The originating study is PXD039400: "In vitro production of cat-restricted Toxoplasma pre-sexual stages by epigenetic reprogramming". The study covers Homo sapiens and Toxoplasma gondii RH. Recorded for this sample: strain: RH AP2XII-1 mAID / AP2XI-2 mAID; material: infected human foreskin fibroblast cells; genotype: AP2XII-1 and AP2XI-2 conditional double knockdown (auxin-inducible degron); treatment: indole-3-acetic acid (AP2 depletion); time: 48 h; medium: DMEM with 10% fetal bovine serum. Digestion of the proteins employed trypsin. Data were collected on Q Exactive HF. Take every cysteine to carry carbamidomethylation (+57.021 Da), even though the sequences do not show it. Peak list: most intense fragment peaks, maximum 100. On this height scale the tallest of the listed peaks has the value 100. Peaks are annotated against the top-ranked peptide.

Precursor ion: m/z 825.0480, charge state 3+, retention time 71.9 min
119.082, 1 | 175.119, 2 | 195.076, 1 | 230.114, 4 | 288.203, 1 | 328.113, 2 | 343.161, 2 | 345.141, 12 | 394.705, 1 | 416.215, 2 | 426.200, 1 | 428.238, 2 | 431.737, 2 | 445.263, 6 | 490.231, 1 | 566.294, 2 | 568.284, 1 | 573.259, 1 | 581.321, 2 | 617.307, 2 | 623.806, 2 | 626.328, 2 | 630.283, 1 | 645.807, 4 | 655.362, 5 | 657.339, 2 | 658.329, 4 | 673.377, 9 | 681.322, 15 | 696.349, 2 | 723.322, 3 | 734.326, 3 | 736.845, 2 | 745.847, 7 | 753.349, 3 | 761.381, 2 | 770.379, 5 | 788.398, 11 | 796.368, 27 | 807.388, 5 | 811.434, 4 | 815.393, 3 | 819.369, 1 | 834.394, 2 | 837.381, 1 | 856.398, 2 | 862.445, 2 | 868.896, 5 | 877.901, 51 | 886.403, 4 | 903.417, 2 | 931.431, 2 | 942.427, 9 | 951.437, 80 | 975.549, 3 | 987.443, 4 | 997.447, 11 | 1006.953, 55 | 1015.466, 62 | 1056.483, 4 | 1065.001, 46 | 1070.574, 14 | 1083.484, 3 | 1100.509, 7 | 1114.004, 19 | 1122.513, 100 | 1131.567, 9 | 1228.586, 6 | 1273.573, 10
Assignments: y19++ (1122.513), y16++ (951.437), y17++ (1015.466), y17-NH3++ (1006.953), y15++ (877.901), y18++ (1065.001), y14++ (796.368), y19-NH3++ (1114.004), y12++ (681.322), b3 (345.141), y6 (788.398), y11-NH3 (1273.573), y16-H2O++ (942.427), y5 (673.377), y13++ (745.847), y3 (445.263), y5-H2O (655.362), y15-H2O++ (868.896), y18-NH3++ (1056.483), y8-NH3 (987.443), b2 (230.114), y7-NH3 (886.403), y11++ (645.807), y13-H2O++ (736.845), int. QDV (343.161), y1 (175.119), y3-NH3 (428.238), b3-NH3 (328.113), b4-H2O (426.200), prec-NH3+++ (819.369), int. DVQF (490.231), y6++ (394.705)
Sequence: TQDVQFYTEAGTQTDDLDNRR
Chance of being right: 99%
Also possible: n/a
PTMs: none
Monoisotopic mass: 2472.1153 Da
Precursor mass error: +2.8 ppm
Explained intensity: 83%
Stretches of unproven order: T1-Q2, G11-D15, L17-D18, N19-R20